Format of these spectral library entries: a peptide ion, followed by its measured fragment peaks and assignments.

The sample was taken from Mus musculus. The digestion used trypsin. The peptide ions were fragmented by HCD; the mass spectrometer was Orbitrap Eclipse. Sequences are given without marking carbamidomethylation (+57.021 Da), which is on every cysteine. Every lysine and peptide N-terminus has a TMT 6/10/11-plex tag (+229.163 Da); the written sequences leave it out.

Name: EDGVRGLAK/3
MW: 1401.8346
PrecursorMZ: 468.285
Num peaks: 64
110.071 10
112.087 9 imm(R-NH3)
115.087 10
143.118 8
152.082 5
173.150 6
176.160 5
186.153 8
188.160 11
197.103 6
230.170 100 intact tag
248.181 9
313.198 5 internal GVR
331.218 14 a1
359.213 22 b1
367.271 5
376.239 5
376.276 52 y1
378.750 9 y5-NH3^2
393.719 14 b5^2
402.255 11
413.716 8 b6-NH3^2
422.230 5 b6^2
447.313 73 y2
464.774 8
465.308 67 y7^2
474.240 77 b2
487.777 5
500.293 6
522.822 12 y8^2
523.296 37
531.261 76 b3
560.397 14 y3
572.352 13
587.343 11
602.334 28 a4
614.349 7
614.849 10
617.418 53 y4
622.862 26
623.361 47
624.866 47
629.346 5
630.329 24 b4
647.356 18
670.361 5
756.492 15 y5-NH3
769.403 13 b5-NH3
771.483 11
772.482 19
774.492 15
775.491 16
826.424 30 b6-NH3
888.456 6
891.464 6
911.513 5
939.508 5 b7-NH3
1069.563 5
1075.583 5
1076.584 6
1086.588 17
1088.588 20
1092.608 21
1094.603 21
Conf.: secure, 99%

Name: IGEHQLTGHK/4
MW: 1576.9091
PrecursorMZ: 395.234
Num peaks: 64
110.071 100 imm(H)
155.093 3
156.077 3
167.093 4 internal GH-CO
170.121 4
173.149 3
176.159 2
181.575 7
184.118 4
186.153 3
188.159 4
195.087 3 internal GH
196.144 4
197.128 6
212.629 2
214.155 3
221.103 3
225.123 2
229.167 2
229.186 2
230.170 59 intact tag
247.196 3
248.165 2
248.181 9
249.098 3 internal EH-H2O
257.171 11 y2^2
266.125 3 internal HQ
267.109 2 internal EH
268.163 2
284.176 2
285.681 3 y3^2
301.243 2
310.689 5
315.259 10 a1
319.695 3
324.130 2 internal GEH
329.238 6
331.254 4
333.692 6 b4^2
336.205 2 y4^2
342.205 10
343.254 11 b1
345.197 3
359.249 2 y1-NH3
367.229 3
376.275 58 y1
383.724 2
386.260 2
397.721 8 b5^2
400.275 17 b2
424.250 2
428.307 7
431.753 5
458.281 11
475.344 4
481.271 6
501.323 22 a3
513.334 6 y2
529.318 38 b3
570.355 6 y3
590.370 2
638.382 5 a4
666.376 10 b4
671.403 4 y4
Conf.: secure, 99%

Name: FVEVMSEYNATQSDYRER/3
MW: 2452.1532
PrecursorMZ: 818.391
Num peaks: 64
110.071 8
120.081 15 imm(F)
124.087 17
136.076 70 imm(Y)
158.092 7 y1-NH3
173.149 5
175.119 32 y1
176.160 5
181.573 7
186.153 6
188.159 7
199.071 5 internal SE-H2O
201.069 8
201.123 11 internal VE-CO
217.082 9 internal SE
219.149 5
229.118 18 internal VE
230.170 84 intact tag
247.144 5
269.124 8
278.114 11 internal YN
286.151 6 y2-H2O
287.135 6 y2-NH3
303.145 10
304.162 12 y2
312.167 37 y4^2
328.187 6 internal VEV
330.112 5
349.244 21 a1
376.187 5
376.276 16
377.239 39 b1
443.236 5 y3-NH3
448.312 9 a2
449.215 5 internal YRE
467.225 18
471.259 5
476.307 30 b2
563.294 12
577.355 11 a3
581.304 7
605.349 100 b3
606.299 26 y4-NH3
623.326 17 y4
676.423 10 a4
701.821 5 y11^2
704.418 76 b4
721.327 7 y5-NH3
732.413 6
733.416 6
808.359 11 y6-NH3
835.458 30 b5
904.479 18 b6-H2O
919.393 6
922.490 19 b6
936.418 9 y7-NH3
994.457 5
1023.537 7 a7
1033.521 10 b7-H2O
1037.465 10 y8-NH3
1051.532 24 b7
1108.502 9 y9-NH3
1149.021 5
1222.545 7 y10-NH3
Conf.: secure, 99%

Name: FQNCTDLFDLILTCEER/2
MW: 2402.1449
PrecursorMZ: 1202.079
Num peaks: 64
110.071 12
116.070 4
120.081 12 imm(F)
133.043 5 imm(C(cam))
136.076 5
158.092 7 y1-NH3
173.150 4
175.119 27 y1
176.159 5
181.573 35
181.579 4
186.153 9
188.159 9
197.128 3
199.071 3
199.180 4
201.123 5
226.118 3
227.102 5
227.175 3
229.118 6
230.170 100 intact tag
233.165 3
240.097 3
248.180 4
262.086 6
263.102 3
269.124 4
275.081 3
287.135 4 y2-NH3
290.080 5
304.161 18 y2
349.244 19 a1
376.187 8 internal DLF
376.276 14
377.238 21 b1
391.128 3 internal TCE
394.265 6
413.202 3
433.204 5 y3
477.302 7 a2
489.359 4
491.214 3 internal DLFD
505.297 13 b2
576.208 4 y4-NH3
591.346 5 a3
619.340 6 b3
694.282 4 y5
751.376 4 a4
752.378 4
779.370 4 b4
807.367 4 y6
995.445 18 b6
996.448 19 b6 isotope
1033.536 12 y8
1034.538 15 y8 isotope
1108.529 4 b7
1149.563 3
1370.623 4 b9
1371.631 12
1372.629 12
1408.717 4 y11
1409.716 6
1484.713 3
Conf.: secure, 99%

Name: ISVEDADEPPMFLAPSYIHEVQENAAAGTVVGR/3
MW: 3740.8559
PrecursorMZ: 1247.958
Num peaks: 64
110.071 25 imm(H)
120.081 16 imm(F)
136.076 24 imm(Y)
158.092 6 y1-NH3
167.082 8 internal PS-H2O
173.150 6
175.119 19 y1
176.160 7
181.571 30
181.578 21
185.092 8 internal PS
187.071 6 internal DA
188.159 11
195.113 5 internal PP
227.102 6 internal EP
229.100 6 internal PM
230.170 100 intact tag
232.140 7 y2
239.113 6 internal HE-CO
245.076 6 internal ED
247.197 5
248.181 15
249.098 6 internal HE-H2O
251.150 5 internal IH
267.109 12 internal HE
312.177 8
315.259 19 a1
326.153 13 internal PPM
330.145 9 internal PSY-H2O
343.254 35 b1
348.155 12 internal PSY
376.169 7 internal PMF
376.276 24
380.193 5 internal IHE
422.734 6
430.286 23 b2
445.227 12
473.221 18 internal PPMF
473.328 9
501.359 5 a3
529.354 15 b3
558.310 6
586.306 5 internal PPMFL
588.346 5 y6
598.298 6 internal PSYIH
657.344 5 internal PPMFLA
658.397 24 b4
727.340 6 internal PSYIHE
730.420 7 y8
773.424 39 b5
801.455 6 y9
844.461 14 b6
915.500 10 y10
941.475 7 b7-H2O
959.487 62 b7
1044.542 7 y11
1060.536 16 a8
1070.520 7 b8-H2O
1088.529 78 b8
1172.602 9 y12
1271.668 16 y13
1400.710 11 y14
1537.772 10 y15
1999.003 8
Conf.: secure, 99%